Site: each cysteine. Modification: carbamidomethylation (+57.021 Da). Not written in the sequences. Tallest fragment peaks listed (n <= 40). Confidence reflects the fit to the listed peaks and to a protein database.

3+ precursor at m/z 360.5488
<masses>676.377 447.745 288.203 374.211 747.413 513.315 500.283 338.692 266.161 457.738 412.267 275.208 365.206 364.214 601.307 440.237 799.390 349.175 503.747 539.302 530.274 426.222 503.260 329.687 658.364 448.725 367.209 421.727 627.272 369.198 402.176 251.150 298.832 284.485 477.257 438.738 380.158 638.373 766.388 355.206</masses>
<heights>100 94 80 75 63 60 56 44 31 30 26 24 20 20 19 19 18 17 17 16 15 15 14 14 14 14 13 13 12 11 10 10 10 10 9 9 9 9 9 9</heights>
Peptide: IKAEVVAHGR
Match confidence: probable, 90%
Other contenders: none
Mods: none; Calculated monoisotopic mass: 1078.6247 Da; Precursor neutral mass: 1078.625 Da; Residues the ladder does not order: I1-E4, H8-R10
Ion assignments: 369.198 y3 +HGR, 440.237 y4 +A, 539.302 y5 +V, 638.373 y6 +V
Apparently also in the isolation window: GEFAYTHKK [z=3] - 275.208 y2, 412.267 y3, 513.315 y4, 676.377 y5, 747.413 y6

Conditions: Digestion: trypsin. The peptide ions were fragmented by HCD; the mass spectrometer was Orbitrap Exploris 480.